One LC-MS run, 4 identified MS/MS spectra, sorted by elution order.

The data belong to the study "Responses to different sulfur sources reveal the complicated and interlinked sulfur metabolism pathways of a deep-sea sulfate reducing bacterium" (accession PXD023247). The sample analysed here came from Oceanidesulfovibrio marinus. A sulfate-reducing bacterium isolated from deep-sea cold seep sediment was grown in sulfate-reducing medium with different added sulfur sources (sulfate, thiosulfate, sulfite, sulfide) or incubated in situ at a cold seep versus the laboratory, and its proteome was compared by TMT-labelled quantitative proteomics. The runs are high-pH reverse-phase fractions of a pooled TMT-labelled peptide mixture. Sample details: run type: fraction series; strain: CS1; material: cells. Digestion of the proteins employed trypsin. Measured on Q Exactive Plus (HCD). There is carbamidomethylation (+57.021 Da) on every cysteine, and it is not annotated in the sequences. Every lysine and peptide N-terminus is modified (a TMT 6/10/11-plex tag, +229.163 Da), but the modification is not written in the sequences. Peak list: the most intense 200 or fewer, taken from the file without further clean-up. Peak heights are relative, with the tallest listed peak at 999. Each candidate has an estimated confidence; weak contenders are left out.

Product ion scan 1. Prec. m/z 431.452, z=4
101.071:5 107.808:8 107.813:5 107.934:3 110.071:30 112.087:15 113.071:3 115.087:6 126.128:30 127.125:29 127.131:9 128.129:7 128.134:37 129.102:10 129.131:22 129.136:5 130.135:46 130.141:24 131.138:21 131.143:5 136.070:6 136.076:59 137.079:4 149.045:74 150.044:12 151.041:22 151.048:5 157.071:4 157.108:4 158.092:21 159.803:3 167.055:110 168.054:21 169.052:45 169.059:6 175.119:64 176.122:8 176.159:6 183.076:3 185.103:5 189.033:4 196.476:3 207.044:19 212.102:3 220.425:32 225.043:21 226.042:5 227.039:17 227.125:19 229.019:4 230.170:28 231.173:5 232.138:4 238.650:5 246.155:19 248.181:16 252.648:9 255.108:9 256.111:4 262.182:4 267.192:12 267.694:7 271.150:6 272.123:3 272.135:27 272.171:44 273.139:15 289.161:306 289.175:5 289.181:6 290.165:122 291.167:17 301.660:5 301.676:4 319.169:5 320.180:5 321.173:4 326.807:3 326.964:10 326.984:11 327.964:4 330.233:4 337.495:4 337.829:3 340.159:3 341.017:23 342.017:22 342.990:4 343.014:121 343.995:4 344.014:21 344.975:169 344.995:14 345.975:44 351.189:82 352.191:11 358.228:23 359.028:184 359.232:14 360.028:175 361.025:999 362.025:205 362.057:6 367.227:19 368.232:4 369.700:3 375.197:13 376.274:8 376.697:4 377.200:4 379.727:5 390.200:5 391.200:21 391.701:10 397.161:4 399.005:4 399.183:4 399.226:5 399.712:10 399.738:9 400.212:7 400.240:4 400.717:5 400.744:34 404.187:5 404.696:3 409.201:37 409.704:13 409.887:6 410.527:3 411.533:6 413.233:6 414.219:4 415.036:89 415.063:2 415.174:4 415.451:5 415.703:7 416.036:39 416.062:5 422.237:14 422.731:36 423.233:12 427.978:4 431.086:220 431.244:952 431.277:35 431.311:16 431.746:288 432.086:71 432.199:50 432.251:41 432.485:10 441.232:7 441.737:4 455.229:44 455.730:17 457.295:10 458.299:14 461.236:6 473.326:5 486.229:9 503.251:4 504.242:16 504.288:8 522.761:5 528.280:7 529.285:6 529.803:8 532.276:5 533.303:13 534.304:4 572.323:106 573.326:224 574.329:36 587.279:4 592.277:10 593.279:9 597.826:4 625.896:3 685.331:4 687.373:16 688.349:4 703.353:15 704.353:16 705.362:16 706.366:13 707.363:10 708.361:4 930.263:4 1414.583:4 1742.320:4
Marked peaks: 101.071 Imm-Q; 110.071 Imm-H; 112.087 Imm-R-NH3; 126.128 reporter ion; 127.125 reporter ion; 127.131 reporter ion; 128.129 reporter ion; 128.134 reporter ion; 129.131 reporter ion; 129.136 reporter ion; 130.135 reporter ion; 130.141 reporter ion; 131.138 reporter ion; 131.143 reporter ion; 136.076 Imm-Y; 137.079 Imm-Y isotope; 157.108 y1-H2O; 158.092 y1-NH3; 175.119 y1; 176.122 y1 isotope; 230.170 intact tag; 231.173 intact tag isotope; 246.155 y2; 252.648 b2++; 367.227 b1; 368.232 b1 isotope; 375.197 y3; 391.200 b4++; 391.701 b4++ isotope; 415.451 precursor-CH4SO++++; 415.703 precursor-CH4SO++++ isotope; 455.229 b5++; 455.730 b5++ isotope; 486.229 y4-H2O; 504.242 y4; 504.288 b2; 587.279 y5-CH4SO
ID: HHYNQYM[+15.9949]EEAR
Conf.: 90%
Chemical formula: C71[13C]4H108N21[15N]O23S
Intensity explained: 10%

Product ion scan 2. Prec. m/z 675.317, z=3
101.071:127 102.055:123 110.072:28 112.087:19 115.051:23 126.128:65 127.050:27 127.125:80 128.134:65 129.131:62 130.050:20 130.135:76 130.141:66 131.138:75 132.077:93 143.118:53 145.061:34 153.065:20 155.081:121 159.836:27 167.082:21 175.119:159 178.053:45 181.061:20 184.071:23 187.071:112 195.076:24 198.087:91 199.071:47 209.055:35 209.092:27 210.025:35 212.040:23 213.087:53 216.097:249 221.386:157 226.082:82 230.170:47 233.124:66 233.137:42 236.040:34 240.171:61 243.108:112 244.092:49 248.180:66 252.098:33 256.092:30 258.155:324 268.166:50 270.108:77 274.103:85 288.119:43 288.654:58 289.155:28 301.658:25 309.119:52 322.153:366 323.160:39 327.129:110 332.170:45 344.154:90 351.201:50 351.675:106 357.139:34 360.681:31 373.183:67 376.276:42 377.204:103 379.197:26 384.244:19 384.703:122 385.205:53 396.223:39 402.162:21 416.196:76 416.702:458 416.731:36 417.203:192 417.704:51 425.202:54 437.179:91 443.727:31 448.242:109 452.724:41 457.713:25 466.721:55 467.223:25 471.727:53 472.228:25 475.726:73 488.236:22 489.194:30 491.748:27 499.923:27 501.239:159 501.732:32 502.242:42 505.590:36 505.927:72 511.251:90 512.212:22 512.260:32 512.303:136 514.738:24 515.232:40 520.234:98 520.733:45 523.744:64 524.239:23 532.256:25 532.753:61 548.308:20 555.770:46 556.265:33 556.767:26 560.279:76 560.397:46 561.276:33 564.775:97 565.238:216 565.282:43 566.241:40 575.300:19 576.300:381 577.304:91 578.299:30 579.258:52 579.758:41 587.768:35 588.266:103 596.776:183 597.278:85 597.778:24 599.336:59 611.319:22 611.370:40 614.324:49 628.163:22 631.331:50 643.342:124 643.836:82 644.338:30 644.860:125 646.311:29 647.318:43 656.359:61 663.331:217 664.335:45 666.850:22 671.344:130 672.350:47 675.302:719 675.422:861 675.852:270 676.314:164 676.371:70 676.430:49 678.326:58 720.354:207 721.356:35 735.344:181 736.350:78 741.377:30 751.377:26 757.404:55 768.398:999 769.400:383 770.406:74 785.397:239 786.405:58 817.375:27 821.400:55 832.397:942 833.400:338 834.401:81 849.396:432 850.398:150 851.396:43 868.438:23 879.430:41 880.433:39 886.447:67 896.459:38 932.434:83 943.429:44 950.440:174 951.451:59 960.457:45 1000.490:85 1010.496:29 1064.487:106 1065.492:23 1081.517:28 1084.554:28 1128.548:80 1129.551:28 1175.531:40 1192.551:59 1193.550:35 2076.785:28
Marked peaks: 101.071 Imm-Q; 102.055 Imm-E; 112.087 Imm-R-NH3; 126.128 reporter ion; 127.125 reporter ion; 128.134 reporter ion; 129.131 reporter ion; 130.135 reporter ion; 130.141 reporter ion; 131.138 reporter ion; 153.065 y2-NH3++; 175.119 y1; 230.170 intact tag; 256.092 int SGE-H2O; 258.155 y2-CH4SO; 268.166 int PGI; 270.108 int GET-H2O; 274.103 int SGE; 288.119 int GET; 322.153 y2; 323.160 y2 isotope; 344.154 int TNQ; 373.183 y3-CH4SO; 377.204 b1; 384.244 b2-CH4SO; 384.703 y7-CH4SO++; 385.205 y7-CH4SO++ isotope; 396.223 int QPGI; 402.162 int QSGE; 416.702 y7++; 417.203 y7++ isotope; 417.704 y7++ 2nd isotope; 437.179 y3; 448.242 b2; 471.727 y8-H2O++; 472.228 y8-H2O++ isotope; 501.239 y4-CH4SO; 502.242 y4-CH4SO isotope; 511.251 int PGIQD; 512.303 b3-CH4SO; 548.308 a3; 565.238 y4; 566.241 y4 isotope; 576.300 b3; 577.304 b3 isotope; 599.336 b4-CH4SO; 614.324 y5-CH4SO; 646.311 b4-NH3; 656.359 b5-CH4SO; 663.331 b4; 664.335 b4 isotope; 671.344 y6-CH4SO; 672.350 y6-CH4SO isotope; 678.326 y5; 720.354 b5; 721.356 b5 isotope; 735.344 y6; 736.350 y6 isotope; 768.398 y7-CH4SO; 769.400 y7-CH4SO isotope; 770.406 y7-CH4SO 2nd isotope; 785.397 b6-CH4SO; 786.405 b6-CH4SO isotope; 821.400 a6; 832.397 y7; 833.400 y7 isotope; 834.401 y7 2nd isotope; 849.396 b6; 850.398 b6 isotope; 851.396 b6 2nd isotope; 886.447 b7-CH4SO; 896.459 y8-CH4SO; 932.434 b7-H2O; 943.429 y8-NH3; 950.440 b7; 951.451 b7 isotope; 960.457 y8; 1000.490 b8-CH4SO; 1010.496 y9-CH4SO; 1064.487 b8; 1065.492 b8 isotope; 1128.548 b9-CH4SO; 1129.551 b9-CH4SO isotope; 1192.551 b9; 1193.550 b9 isotope
ID: M[+15.9949]AQSGETNQPGIQDM[+15.9949]R
Conf.: 99%
Chemical formula: C77[13C]4H135N24[15N]O31S2
Intensity explained: 58%

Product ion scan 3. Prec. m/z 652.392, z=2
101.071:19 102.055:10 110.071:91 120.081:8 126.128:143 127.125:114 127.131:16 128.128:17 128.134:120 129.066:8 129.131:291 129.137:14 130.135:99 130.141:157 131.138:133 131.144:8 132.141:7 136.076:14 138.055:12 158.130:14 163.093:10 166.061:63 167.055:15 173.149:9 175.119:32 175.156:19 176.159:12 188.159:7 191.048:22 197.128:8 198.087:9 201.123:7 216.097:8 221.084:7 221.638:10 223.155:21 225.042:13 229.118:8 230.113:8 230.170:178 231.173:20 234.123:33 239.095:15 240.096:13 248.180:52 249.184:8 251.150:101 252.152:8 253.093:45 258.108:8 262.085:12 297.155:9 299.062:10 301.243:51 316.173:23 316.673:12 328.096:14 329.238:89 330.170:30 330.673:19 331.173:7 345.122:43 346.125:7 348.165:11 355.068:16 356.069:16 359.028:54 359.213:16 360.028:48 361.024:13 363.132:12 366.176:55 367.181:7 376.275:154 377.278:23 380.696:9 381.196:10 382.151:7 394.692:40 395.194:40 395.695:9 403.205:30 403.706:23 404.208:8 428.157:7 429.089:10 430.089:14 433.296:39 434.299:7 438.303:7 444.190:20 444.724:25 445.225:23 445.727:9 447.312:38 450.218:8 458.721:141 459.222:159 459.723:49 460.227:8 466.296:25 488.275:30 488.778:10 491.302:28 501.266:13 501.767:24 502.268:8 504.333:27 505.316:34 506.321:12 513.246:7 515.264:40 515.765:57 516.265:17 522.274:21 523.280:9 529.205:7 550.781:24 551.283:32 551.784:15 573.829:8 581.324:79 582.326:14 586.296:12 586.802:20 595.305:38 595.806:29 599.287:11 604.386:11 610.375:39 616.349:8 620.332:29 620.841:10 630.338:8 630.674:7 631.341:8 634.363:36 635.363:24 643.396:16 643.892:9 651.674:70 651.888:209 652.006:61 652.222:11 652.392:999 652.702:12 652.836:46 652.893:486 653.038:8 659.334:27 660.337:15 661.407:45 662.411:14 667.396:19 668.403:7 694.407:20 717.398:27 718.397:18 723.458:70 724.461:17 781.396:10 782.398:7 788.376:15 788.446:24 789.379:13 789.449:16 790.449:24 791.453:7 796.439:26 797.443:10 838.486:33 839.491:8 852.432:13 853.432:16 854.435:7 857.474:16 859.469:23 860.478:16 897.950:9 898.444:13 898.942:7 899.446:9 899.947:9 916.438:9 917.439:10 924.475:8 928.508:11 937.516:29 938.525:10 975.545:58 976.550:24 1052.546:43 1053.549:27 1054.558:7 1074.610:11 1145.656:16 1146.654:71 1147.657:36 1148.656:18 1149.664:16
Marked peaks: 110.071 Imm-H; 126.128 reporter ion; 127.125 reporter ion; 127.131 reporter ion; 128.128 reporter ion; 128.134 reporter ion; 129.131 reporter ion; 129.137 reporter ion; 130.135 reporter ion; 130.141 reporter ion; 131.138 reporter ion; 131.144 reporter ion; 132.141 reporter ion isotope; 136.076 Imm-Y; 230.170 intact tag; 231.173 intact tag isotope; 301.243 a1; 329.238 b1; 366.176 int HDL; 367.181 int HDL isotope; 376.275 y1; 377.278 y1 isotope; 438.303 a2; 447.312 y2; 466.296 b2; 488.275 y6++; 488.778 y6++ isotope; 581.324 b3; 582.326 b3 isotope; 610.375 y3; 652.392 precursor++; 652.893 precursor++ isotope; 694.407 b4; 723.458 y4; 724.461 y4 isotope; 838.486 y5; 839.491 y5 isotope; 857.474 b5; 928.508 b6; 975.545 y6; 976.550 y6 isotope
ID: VHDLYAK
Conf.: 99%
Chemical formula: C55[13C]8H100N12[15N]2O15
Intensity explained: 52%
Taxon: Oceanidesulfovibrio marinus
Another precursor seems to contribute: EYHEQLAAM[+15.9949]EEK, 3+, precursor 651.33. Ions: 505.316 y2; 522.274 b2; 634.363 y3; 659.334 b3; 781.396 y4; 788.376 b4; 852.432 y5; 916.438 b5

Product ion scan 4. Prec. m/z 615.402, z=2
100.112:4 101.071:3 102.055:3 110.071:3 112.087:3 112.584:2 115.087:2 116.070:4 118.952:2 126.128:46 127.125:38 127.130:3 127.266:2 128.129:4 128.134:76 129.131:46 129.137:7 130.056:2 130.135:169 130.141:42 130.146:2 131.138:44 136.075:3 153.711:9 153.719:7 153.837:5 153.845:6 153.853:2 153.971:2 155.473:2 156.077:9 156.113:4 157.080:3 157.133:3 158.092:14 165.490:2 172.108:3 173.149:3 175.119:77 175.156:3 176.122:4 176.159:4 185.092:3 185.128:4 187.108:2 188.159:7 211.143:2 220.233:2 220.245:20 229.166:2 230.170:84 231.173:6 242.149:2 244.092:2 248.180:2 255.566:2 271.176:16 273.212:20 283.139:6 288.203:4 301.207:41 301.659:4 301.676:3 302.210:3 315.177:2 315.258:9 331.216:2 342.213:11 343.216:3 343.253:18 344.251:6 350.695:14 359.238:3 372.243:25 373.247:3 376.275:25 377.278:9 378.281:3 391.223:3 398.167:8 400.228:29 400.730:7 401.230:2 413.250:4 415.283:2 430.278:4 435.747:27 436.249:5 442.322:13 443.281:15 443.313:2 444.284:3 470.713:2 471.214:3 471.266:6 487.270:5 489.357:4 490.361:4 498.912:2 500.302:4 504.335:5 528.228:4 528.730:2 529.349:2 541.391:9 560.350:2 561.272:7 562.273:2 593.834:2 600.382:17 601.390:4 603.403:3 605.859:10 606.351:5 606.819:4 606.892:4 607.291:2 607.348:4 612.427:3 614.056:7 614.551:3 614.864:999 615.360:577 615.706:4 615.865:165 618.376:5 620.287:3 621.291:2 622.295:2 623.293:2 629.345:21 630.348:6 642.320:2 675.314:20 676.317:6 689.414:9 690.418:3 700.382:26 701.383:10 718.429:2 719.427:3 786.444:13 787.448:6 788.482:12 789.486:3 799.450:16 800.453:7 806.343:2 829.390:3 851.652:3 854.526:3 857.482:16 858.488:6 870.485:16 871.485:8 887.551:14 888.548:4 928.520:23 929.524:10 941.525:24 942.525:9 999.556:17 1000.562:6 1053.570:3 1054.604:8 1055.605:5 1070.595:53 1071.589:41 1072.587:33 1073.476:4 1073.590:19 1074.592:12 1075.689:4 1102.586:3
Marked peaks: 101.071 Imm-Q; 126.128 reporter ion; 127.125 reporter ion; 127.130 reporter ion; 128.129 reporter ion; 128.134 reporter ion; 129.131 reporter ion; 129.137 reporter ion; 130.135 reporter ion; 130.141 reporter ion; 130.146 reporter ion; 131.138 reporter ion; 230.170 intact tag; 231.173 intact tag isotope; 315.258 a1; 343.253 b1; 376.275 y1; 377.278 y1 isotope; 378.281 y1 2nd isotope; 442.322 b2; 504.335 y2; 541.391 b3; 606.892 precursor-NH3++; 612.427 b4; 618.376 y3; 689.414 y4; 690.418 y4 isotope; 788.482 y5; 789.486 y5 isotope; 854.526 b6; 887.551 y6; 888.548 y6 isotope
ID: IVVANQK
Conf.: 90%
Chemical formula: C50[13C]8H102N12[15N]2O14
Intensity explained: 20%
Taxon: Oceanidesulfovibrio marinus